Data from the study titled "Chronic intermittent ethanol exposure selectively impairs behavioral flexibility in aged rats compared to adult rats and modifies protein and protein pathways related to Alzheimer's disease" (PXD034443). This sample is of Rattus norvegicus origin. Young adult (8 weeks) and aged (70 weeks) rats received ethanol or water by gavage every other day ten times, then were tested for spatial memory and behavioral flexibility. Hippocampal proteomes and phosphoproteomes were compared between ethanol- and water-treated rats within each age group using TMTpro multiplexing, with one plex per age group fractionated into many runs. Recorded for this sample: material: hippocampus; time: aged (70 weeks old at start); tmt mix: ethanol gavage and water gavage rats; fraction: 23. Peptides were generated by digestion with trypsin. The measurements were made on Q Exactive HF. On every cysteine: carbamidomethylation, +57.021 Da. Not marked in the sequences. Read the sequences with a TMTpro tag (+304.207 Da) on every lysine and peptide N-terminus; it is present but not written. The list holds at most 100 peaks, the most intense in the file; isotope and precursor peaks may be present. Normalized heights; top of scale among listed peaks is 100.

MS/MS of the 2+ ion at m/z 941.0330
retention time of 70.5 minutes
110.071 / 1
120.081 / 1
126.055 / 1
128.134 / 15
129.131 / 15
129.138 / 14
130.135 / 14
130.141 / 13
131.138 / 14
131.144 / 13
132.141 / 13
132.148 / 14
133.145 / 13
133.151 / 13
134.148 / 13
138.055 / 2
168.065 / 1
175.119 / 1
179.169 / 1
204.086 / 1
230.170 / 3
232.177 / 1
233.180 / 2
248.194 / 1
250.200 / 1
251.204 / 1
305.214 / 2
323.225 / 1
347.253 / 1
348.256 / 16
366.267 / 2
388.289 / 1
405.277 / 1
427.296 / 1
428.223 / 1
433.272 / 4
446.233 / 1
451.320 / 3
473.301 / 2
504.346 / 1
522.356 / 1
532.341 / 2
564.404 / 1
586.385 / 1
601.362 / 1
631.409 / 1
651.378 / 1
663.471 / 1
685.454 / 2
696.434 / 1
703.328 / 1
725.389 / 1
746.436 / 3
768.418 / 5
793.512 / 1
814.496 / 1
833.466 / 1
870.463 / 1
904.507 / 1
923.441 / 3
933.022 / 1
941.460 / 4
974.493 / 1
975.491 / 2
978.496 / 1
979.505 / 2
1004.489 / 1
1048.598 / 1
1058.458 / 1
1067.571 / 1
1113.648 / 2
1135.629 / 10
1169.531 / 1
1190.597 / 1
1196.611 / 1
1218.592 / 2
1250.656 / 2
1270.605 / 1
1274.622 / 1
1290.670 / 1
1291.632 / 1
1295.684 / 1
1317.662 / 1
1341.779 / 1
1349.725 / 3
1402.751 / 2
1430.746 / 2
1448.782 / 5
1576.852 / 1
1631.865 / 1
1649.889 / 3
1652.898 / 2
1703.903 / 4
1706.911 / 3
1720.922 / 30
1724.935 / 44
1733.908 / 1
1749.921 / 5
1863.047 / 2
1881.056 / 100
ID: QVVDSAYEVIK and a sodium ion in place of a proton (+21.982 Da), position not fixed by the fragments
Estimated probability: 40%
Alternative assignments: nothing close
Peaks accounted for: 451.320 y1, 564.404 y2, 663.471 y3, 814.496 y4, 1048.598 y6, 1135.629 y7, 1250.656 y8, 1349.725 y9, 1448.782 y10, 433.272 b1, 532.341 b2, 631.409 b3, 746.436 b4, 833.466 b5, 904.507 b6, 1067.571 b7, 1218.592 b8, 1317.662 b9, 1430.746 b10, 405.277 a1, 504.346 a2, 1190.597 a8, 1402.751 a10, 1881.056 parent, 305.214 whole tag, 128.134 reporter ion, 129.131 reporter ion, 129.138 reporter ion, 130.135 reporter ion, 130.141 reporter ion, 131.138 reporter ion, 131.144 reporter ion, 132.141 reporter ion, 132.148 reporter ion, 133.145 reporter ion, 133.151 reporter ion, 134.148 reporter ion